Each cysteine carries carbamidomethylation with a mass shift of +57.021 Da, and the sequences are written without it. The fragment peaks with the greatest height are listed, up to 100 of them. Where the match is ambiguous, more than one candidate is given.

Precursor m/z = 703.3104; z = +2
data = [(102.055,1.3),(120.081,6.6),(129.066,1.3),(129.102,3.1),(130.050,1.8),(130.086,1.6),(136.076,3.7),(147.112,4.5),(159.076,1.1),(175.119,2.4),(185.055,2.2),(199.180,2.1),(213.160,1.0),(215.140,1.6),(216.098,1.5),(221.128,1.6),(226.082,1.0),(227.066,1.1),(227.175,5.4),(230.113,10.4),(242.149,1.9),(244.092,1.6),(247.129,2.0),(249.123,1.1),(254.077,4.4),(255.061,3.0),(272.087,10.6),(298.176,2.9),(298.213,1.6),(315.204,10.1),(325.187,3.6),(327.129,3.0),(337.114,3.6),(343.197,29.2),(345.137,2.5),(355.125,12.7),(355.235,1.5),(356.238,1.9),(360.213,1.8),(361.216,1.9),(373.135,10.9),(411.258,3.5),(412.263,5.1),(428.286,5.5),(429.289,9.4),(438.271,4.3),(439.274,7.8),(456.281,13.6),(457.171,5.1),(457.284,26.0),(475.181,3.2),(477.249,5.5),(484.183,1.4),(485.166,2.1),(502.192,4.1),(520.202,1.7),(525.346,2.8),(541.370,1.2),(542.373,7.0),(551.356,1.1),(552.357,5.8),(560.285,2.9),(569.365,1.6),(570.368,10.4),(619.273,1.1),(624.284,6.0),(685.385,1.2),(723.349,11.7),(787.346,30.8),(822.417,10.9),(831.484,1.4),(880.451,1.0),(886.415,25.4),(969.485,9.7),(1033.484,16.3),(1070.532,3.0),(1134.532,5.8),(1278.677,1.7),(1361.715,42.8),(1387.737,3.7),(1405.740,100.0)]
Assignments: 787.346 = y6+; 886.415 = y7+; 1033.484 = y8+; 355.125 = b3-H2O+; 723.349 = y6-CH4SO+; 822.417 = y7-CH4SO+; 373.135 = b3+; 272.087 = b2+; 969.485 = y8-CH4SO+; 120.081 = imm. F; 624.284 = y5+; 1134.532 = y9+; 477.249 = y4+; 147.112 = y1+; 254.077 = b2-H2O+; 502.192 = b4-H2O+; 136.076 = imm. Y; 129.102 = y1-H2O+; 255.061 = b2-NH3+; 1070.532 = y9-CH4SO+; 560.285 = y5-CH4SO+; 345.137 = a3+; 130.050 = a1+; 520.202 = b4+; 244.092 = a2+; 130.086 = y1-NH3+; 619.273 = b5+
Candidates, best first:
- (ac)-DNTFVYM(ox)CGLK (more likely than not)
Precursor neutral mass: 1404.606 Da

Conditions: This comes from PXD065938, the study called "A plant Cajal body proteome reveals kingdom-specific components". The material is from Nicotiana benthamiana. The sample: material: leaf nuclear fractions and isolated Cajal bodies; extract: fluorescence-activated sorted nuclei and particles, crosslink reversed; method: label-free, Orbitrap Exploris 480, top20 HCD; pooled peak list. Proteins were cut into peptides with trypsin. Multiply charged fragments may be listed at their singly charged m/z, since the data were charge-deconvoluted.